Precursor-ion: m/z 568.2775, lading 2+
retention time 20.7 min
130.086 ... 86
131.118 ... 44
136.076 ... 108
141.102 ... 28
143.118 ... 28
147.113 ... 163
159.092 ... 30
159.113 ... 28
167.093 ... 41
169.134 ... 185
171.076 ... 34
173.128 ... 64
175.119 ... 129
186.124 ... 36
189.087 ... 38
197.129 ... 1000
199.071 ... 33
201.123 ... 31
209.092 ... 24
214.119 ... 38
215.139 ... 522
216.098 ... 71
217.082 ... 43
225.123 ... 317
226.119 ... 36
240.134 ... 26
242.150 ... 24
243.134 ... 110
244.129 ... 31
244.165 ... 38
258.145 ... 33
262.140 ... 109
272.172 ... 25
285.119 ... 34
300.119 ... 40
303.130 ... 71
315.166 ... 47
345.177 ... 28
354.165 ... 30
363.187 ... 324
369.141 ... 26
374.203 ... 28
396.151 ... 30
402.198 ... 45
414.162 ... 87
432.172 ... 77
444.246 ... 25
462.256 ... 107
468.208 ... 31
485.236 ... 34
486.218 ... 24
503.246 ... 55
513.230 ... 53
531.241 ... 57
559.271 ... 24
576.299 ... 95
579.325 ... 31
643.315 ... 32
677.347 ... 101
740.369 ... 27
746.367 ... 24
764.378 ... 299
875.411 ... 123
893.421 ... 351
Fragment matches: {"y(1)-NH3": 130.09, "y(1)": 147.11, "internal-ST-H2O": 171.08, "internal-VT-CO": 173.13, "internal-NV-CO": 186.12, "internal-ST": 189.09, "internal-ES-H2O": 199.07, "internal-VT": 201.12, "internal-NV": 214.12, "a(2)": 215.14, "internal-TN": 216.10, "internal-ES": 217.08, "b(2)-H2O": 225.12, "b(2)": 243.13, "y(2)-H2O": 244.13, "y(2)": 262.14, "internal-STN-H2O": 285.12, "internal-STN": 303.13, "internal-TNV": 315.17, "y(3)-H2O": 345.18, "b(3)-H2O": 354.17, "y(3)": 363.19, "internal-STNV": 402.20, "internal-ESTN": 432.17, "y(4)-H2O": 444.25, "y(4)": 462.26, "prec-H2O^2": 559.27, "y(5)": 576.30, "y(6)": 677.35, "y(7)-H2O": 746.37, "y(7)": 764.38, "y(8)-H2O": 875.41, "y(8)": 893.42}
Assignment: (+42.01)-SLESTNVTDK
How sure: secure, 99%
Modified residues: acetylation on the N-terminus | Error: -0.0 ppm | Taxon: Homo sapiens | Measured neutral mass: 1134.540 Da | Residues whose order the peaks leave open: S1-L2

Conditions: Derived from Homo sapiens. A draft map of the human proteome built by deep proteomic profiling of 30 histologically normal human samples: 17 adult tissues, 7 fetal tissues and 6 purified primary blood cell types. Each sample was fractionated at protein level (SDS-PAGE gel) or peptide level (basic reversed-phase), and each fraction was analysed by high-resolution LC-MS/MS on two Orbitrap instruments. The digesting enzyme was trypsin. Precursor fragmentation: HCD.